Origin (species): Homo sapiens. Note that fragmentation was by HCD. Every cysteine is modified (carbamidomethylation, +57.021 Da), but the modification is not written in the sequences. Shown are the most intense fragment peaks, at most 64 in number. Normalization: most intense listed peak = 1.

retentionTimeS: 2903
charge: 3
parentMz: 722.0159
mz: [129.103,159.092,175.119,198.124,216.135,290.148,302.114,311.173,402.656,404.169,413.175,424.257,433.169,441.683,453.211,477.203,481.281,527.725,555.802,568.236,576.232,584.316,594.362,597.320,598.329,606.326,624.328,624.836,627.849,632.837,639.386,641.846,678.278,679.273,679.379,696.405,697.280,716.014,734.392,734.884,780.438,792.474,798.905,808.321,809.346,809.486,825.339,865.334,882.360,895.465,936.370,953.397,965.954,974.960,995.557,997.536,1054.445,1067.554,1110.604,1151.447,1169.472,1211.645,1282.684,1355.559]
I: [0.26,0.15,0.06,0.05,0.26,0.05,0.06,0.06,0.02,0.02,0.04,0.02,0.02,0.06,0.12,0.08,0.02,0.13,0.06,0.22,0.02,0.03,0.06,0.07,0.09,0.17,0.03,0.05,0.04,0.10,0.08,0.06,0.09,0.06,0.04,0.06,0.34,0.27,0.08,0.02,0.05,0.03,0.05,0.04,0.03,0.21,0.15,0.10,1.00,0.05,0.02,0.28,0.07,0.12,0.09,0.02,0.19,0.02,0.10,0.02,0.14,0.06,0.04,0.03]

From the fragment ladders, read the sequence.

For the precursor at m/z 722.0159 in charge state 3+, the neutral mass is 2163.026 Da.

y series from the C-terminal end, starting value H2O + H+ (19.018):
y1 175.119: +156.101 = R
y2 290.148: +115.029 = D
y3 453.211: +163.063 = Y
y4 568.236: +115.025 = D
y5 697.280: +129.044 = E
y6 825.339: +128.059 = Q
y7 882.360: +57.021 = G
y8 953.397: +71.037 = A
y9 1054.445: +101.048 = T
y10 1169.472: +115.027 = D
y11 1355.559: +186.087 = W
What is left from the last y ion to MH+: 808.47 = a gap of unknown composition

Beginning at a proton (1.007), read the b ions from the N-terminus:
b2 216.135: +215.128 = a gap that fits K + S (order open)
b? 639.386: +423.251 = a gap of unknown composition
b? 696.405: +57.019 = G
b? 809.486: +113.081 = L/I
b? 1110.604: +301.118 = a gap that fits D + W (order open)
b? 1211.645: +101.041 = T
b? 1282.684: +71.039 = A

These singly charged ions give only part of the sequence: [215.128][423.251]GLWDTAGQEDYDR. Each L may be isoleucine.

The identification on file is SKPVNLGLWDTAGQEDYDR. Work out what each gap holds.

215.128 = SK (calculated 215.127)
423.251 = PVNL (calculated 423.248)
Total: 2163.023 Da calculated, 2163.026 Da from the precursor.

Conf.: 95%
Annotation: 175.119 [y1], 290.148 [y2], 453.211 [y3], 568.236 [y4], 697.280 [y5], 825.339 [y6], 413.175 [y6^2], 882.360 [y7], 441.683 [y7^2], 953.397 [y8], 477.203 [y8^2], 1054.445 [y9], 527.725 [y9^2], 1169.472 [y10], 1355.559 [y11], 678.278 [y11^2], 974.960 [y17^2], 216.135 [b2], 639.386 [b6], 696.405 [b7], 809.486 [b8], 1110.604 [b10], 555.802 [b10^2], 1211.645 [b11], 606.326 [b11^2], 1282.684 [b12], 641.846 [b12^2], 734.392 [b14^2], 798.905 [b15^2], 679.273 [y5-18], 808.321 [y6-17], 404.169 [y6-18^2], 865.334 [y7-17], 433.169 [y7-17^2], 936.370 [y8-17], 576.232 [y10-18^2], 965.954 [y17-18^2], 198.124 [b2-18], 679.379 [b7-17], 597.320 [b11-18^2], 632.837 [b12-18^2], 716.014 [prec-18^3], 302.114 [int. WD], 311.173 [int. PVN], 424.257 [int. PVNL], 481.281 [int. PVNLG], 594.362 [int. PVNLGL], 159.092 [imm W]